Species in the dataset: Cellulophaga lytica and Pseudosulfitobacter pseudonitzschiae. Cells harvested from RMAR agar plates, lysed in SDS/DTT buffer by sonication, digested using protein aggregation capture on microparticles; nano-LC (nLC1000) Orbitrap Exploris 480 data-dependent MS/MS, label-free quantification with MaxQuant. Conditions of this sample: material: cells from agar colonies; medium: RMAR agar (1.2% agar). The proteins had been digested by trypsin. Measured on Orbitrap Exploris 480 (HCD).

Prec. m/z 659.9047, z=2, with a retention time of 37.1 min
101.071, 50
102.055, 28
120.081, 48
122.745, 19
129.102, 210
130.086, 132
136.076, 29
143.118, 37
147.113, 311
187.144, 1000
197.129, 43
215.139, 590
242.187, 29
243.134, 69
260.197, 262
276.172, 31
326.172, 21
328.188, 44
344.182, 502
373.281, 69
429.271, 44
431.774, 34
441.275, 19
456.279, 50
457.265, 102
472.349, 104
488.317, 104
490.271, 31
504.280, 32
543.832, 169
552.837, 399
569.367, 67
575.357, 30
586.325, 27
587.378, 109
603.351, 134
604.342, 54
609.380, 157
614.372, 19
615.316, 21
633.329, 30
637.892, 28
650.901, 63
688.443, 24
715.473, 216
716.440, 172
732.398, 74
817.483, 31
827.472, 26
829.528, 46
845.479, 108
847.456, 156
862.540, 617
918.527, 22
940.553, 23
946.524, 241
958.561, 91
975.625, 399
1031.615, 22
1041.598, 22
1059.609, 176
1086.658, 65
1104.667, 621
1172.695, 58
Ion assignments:
- 187.14: a2
- 1104.67: y9
- 862.54: y7
- 215.14: b2
- 344.18: b3
- 975.63: y8
- 552.84: y9²⁺
- 147.11: y1
- 260.20: y2
- 946.52: b8
- 715.47: y6
- 129.10: y1-H2O
- 1059.61: b9
- 543.83: y9-H2O²⁺
- 609.38: y10²⁺
- 847.46: b7
- 130.09: y1-NH3
- 587.38: y5
- 488.32: y8²⁺
- 472.35: y4
- 457.27: b4
- 243.13: LE internal
- 373.28: y3
- 569.37: y5-H2O
- 1086.66: y9-H2O
- 650.90: precursor-H2O²⁺
- 1172.70: b10
- 456.28: KDVI internal
- 120.08: imm(F)
- 328.19: DVI internal
- 429.27: a4
- 197.13: b2-H2O
- 431.77: y7²⁺
- 504.28: IFKD internal
- 276.17: FK internal
- 242.19: y2-H2O
- 102.06: imm(E)
- 586.33: b5-H2O
- 1041.60: b9-H2O
- 918.53: a8
- 1031.62: a9
- 326.17: b3-H2O
- 441.28: DVIL internal
ID: TLEIFKDVILK [very strong]
Modified residues: none
Elemental formula: C63H107N13O17
Precursor mass error: +3.1 ppm
Bond coverage: 10 of 10
Species: Cellulophaga lytica